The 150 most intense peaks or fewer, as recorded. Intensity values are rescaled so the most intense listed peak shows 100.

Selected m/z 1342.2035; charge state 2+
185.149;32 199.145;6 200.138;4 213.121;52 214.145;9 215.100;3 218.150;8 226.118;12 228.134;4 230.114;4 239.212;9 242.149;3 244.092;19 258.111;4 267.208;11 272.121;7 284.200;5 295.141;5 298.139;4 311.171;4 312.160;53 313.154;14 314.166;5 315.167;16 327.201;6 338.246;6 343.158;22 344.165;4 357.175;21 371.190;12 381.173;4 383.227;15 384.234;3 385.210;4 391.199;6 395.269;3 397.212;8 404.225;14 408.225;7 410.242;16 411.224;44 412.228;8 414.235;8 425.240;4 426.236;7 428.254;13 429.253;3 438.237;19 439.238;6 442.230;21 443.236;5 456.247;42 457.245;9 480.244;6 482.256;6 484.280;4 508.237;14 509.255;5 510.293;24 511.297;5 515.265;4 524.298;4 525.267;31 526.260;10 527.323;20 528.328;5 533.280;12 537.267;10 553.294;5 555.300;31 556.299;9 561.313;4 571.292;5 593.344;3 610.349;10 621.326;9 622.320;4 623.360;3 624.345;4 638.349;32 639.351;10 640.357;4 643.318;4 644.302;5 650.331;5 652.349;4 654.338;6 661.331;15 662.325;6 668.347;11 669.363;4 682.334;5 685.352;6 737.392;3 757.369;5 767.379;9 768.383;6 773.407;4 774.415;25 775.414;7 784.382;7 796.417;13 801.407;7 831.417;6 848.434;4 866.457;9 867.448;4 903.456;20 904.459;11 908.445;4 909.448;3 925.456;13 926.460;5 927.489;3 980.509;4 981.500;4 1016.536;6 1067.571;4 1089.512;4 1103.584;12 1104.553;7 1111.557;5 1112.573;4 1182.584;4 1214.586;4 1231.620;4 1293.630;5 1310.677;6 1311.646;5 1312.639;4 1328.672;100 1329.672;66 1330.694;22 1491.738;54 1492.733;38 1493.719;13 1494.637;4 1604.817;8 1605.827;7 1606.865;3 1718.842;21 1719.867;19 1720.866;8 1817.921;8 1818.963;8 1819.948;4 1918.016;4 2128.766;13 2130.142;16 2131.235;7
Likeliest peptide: VLAGDVPDVVNIYPQSIELQEWAK
Assignment confidence: near certain
Modifications: none; Monoisotopic mass: 2682.3905 Da; Backbone bonds with an ion: 18 of 23; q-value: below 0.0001; From protein: Sugar ABC transporter, sugar-binding protein (rafE, A0A0H2URJ7); Protein's organism: Streptococcus pneumoniae; Stretches of unproven order: V1-A3, G4-D5, P7-D8, A23-K24
What each peak is:
- y2, 218.150
- y3, 404.225
- y4, 533.280
- y5, 661.331
- y6, 774.415
- y7, 903.456
- y8, 1016.536
- y9, 1103.584
- y10, 1231.620
- y11, 1328.672
- y12, 1491.738
- y13, 1604.817
- y14, 1718.842
- y15, 1817.921
- b3, 284.200
- b5, 456.247
- b6, 555.300
- b8, 767.379
- b9, 866.457
- y2-H2O, 200.138
- y4-H2O, 515.265
- y5-H2O, 643.318
- y5-NH3, 644.302
- y6-NH3, 757.369
- y10-NH3, 1214.586
- y11-H2O, 1310.677
- y11-NH3, 1311.646
- b5-H2O, 438.237
- b9-H2O, 848.434
- int(LAG), 242.149
- int(AGD), 244.092
- int(GDV), 272.121
- int(VNI), 327.201
- int(AGDV), 343.158
- int(LAGD), 357.175
- int(ELQ), 371.190
- int(VPDV), 411.224
- int(PDVVN), 525.267
- int(PDVVNI), 638.349
- int(AGDV) 13C, 344.165
- int(VPDV) 13C, 412.228
- b5-H2O 13C, 439.238
- b6 13C, 556.299
- int(PDVVNI) 13C, 639.351
- int(PDVVNI) 13C2, 640.357
- b8 13C, 768.383
- y6 13C, 775.414
- y7 13C, 904.459
- y11-NH3 13C, 1312.639
- y11 13C, 1329.672
- y12 13C, 1492.733
- y13 13C, 1605.827

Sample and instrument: Sampled organism(s): Streptococcus pneumoniae TIGR4. Sample conditions: strain: TIGR4; material: purified 70S ribosome; genotype: wild type; extract: in-gel trypsin digest, three gel slices. For digestion, trypsin was used. Note that the instrument was Q Exactive HF.